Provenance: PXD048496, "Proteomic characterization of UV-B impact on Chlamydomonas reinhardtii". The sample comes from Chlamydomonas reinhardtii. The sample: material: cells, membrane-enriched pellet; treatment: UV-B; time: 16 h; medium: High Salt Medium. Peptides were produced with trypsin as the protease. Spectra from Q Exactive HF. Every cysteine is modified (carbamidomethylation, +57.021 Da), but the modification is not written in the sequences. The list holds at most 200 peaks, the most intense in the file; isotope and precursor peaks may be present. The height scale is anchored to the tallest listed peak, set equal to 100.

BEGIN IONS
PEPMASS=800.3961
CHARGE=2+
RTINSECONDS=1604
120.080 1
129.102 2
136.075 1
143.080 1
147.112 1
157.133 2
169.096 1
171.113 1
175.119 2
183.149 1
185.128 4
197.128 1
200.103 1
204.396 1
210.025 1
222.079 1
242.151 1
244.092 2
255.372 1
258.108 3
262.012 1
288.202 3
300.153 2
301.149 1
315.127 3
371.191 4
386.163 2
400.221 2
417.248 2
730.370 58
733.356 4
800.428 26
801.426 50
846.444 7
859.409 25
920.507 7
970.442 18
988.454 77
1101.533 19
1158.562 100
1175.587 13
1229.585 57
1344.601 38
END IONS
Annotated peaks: int(AA) at 143.080, a2 at 157.133, int(GI) at 171.113, y1 at 175.119, b2 at 185.128, int(AGI) at 242.151, int(DAG) at 244.092, int(AAD) at 258.108, y2 at 288.202, int(GIE) at 300.153, int(ADAG) at 315.127, b4 at 371.191, y3-17 at 400.221, y3 at 417.248, y6 at 730.370, y7 at 859.409, y8-18 at 970.442, y8 at 988.454, y9 at 1101.533, y10 at 1158.562, y11 at 1229.585
ID: LAADAGIEEPSEELR (prob. 99%)
PTMs: none; Formula: C67H110N18O27; Monoisotopic mass: 1598.7788 Da; Error: -0.7 ppm; Explained intensity: 71%; Protein match: Uncharacterized protein (CHLRE_07g345500v5, A0A2K3DKY9); Residues: 107-121; Order not fixed by the main ion series: L1-A2, A3-D4, P10-E12